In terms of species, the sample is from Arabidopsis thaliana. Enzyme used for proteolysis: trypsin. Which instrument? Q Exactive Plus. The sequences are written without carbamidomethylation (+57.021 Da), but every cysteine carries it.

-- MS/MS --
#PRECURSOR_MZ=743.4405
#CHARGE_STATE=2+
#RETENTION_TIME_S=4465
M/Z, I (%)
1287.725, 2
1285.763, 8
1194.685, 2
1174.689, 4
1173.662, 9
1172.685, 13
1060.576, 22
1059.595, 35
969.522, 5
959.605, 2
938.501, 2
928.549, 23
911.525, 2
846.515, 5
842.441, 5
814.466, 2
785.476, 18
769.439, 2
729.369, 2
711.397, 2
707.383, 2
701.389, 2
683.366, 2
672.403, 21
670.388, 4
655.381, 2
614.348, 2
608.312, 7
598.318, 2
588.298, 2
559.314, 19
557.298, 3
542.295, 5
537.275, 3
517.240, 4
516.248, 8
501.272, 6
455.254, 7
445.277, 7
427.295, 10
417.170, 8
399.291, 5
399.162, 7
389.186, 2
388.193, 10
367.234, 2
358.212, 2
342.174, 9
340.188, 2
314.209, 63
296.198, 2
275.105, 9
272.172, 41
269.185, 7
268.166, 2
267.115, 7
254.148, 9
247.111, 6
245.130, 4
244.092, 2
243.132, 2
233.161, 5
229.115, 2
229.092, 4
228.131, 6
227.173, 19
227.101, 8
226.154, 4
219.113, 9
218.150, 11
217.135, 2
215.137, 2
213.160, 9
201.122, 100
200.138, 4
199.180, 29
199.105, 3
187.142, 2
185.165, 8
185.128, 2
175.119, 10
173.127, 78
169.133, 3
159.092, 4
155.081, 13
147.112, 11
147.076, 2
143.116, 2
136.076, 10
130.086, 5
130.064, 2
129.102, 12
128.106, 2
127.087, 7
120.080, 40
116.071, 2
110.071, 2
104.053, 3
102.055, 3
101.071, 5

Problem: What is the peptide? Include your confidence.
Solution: TVLIME[Methyl]LINNIAK - 90%

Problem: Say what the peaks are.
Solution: 104.053 imm. M; 129.102 y1-H2O; 130.086 y1-NH3; 147.112 y1; 173.127 a2; 185.128 int. IA; 185.165 int. VL-CO; 199.180 int. LI-CO; 200.138 y2-H2O; 201.122 b2; 213.160 int. VL; 217.135 int. IM-CO; 218.150 y2; 227.173 int. LI; 229.092 int. NN; 245.130 int. IM; 247.111 int. ME[Methyl]-CO; 275.105 int. ME[Methyl]; 296.198 b3-H2O; 314.209 b3; 388.193 int. IME[Methyl]; 427.295 b4; 445.277 y4; 501.272 int. LIME[Methyl]; 542.295 y5-NH3; 559.314 y5; 655.381 y6-NH3; 672.403 y6; 683.366 b6-H2O; 701.389 b6; 785.476 y7; 814.466 b7; 911.525 y8-NH3; 928.549 y8; 1059.595 y9; 1172.685 y10; 1285.763 y11

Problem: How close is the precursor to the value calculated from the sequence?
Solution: The m/z calculates to 743.4391, so the error is +1.9 ppm.